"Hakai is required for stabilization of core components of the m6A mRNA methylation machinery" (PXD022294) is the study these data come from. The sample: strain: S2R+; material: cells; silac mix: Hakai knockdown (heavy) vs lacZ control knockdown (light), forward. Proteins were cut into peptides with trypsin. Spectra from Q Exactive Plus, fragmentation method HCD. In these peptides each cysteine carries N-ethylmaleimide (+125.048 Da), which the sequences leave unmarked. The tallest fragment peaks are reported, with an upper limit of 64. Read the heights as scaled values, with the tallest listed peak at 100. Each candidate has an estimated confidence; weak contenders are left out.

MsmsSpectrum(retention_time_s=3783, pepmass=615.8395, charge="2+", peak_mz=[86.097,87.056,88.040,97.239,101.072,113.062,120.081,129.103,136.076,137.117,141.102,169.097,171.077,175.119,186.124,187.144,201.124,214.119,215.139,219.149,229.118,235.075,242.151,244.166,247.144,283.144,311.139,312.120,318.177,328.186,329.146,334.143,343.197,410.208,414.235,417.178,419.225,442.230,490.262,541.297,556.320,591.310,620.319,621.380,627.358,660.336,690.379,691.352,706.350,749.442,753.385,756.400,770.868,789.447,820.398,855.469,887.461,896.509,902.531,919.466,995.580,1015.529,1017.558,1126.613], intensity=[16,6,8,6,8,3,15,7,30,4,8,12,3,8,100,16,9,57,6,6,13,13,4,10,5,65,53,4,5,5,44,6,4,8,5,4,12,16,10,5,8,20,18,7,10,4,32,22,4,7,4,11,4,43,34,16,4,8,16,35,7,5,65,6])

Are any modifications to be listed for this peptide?
Nope.

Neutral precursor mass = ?
The value is 1229.664 Da, the product of (m/z − 1.00728) and 2.

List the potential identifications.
{"NVDIVVTATGNK": "confident, 99%"}

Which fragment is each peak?
86.097 immonium L/I
87.056 a(1)
88.040 immonium D
129.103 y(1)-H2O
186.124 a(2)
201.124 internal VT
214.119 b(2)
229.118 internal DI
311.139 b(3)-H2O
312.120 b(3)-NH3
318.177 y(3)
328.186 internal VDI
329.146 b(3)
414.235 a(4)
419.225 y(4)
442.230 b(4)
490.262 y(5)
541.297 b(5)
591.310 y(6)
690.379 y(7)
789.447 y(8)
902.531 y(9)
1017.558 y(10)
Probable second peptide in the scan: YFVEAGAM(ox)AVR [z=2] - y(1) 175.119, b(3) 410.208, y(6) 620.319, y(7) 691.352, y(8) 820.398, y(9) 919.466